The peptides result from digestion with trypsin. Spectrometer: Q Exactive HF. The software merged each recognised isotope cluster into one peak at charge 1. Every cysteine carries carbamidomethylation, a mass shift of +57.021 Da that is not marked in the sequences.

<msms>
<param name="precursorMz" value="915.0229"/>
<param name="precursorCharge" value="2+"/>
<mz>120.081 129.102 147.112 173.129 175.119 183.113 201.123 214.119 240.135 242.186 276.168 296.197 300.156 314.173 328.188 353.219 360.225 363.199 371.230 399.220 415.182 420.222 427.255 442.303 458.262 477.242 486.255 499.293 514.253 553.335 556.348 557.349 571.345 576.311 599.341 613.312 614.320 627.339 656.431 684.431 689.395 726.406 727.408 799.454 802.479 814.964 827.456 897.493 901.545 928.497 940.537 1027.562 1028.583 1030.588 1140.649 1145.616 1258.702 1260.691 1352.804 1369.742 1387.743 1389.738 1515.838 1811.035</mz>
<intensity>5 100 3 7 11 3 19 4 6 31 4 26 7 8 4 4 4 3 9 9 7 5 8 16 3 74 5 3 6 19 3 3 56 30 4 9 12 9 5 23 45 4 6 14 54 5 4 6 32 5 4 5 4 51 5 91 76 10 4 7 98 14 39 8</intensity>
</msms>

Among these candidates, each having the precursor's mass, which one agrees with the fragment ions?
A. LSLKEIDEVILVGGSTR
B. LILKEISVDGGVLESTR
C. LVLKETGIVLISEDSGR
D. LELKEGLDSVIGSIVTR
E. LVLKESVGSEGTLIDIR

Chosen: A (LSLKEIDEVILVGGSTR).

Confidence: near certain
Fragment matches:
1387.74 y_13
1145.62 y_11
1258.70 y_12
477.24 y_5
571.35 b_5
802.48 y_8
1030.59 y_10
689.40 y_7
1515.84 y_14
901.55 y_9
242.19 int. LK
576.31 y_6
296.20 b_3-H2O
684.43 b_6
553.34 b_5-H2O
201.12 b_2
442.30 b_4
799.45 b_7
175.12 y_1
371.23 int. LKE
1369.74 y_13-H2O
173.13 a_2
420.22 y_4
1140.65 b_10
1027.56 b_9
656.43 a_6
486.26 int. KEID
814.96 y_15^2
928.50 b_8
1352.80 b_12
214.12 int. VGG
353.22 int. LKE-H2O
276.17 y_2
363.20 y_3
183.11 b_2-H2O
458.26 int. SLKE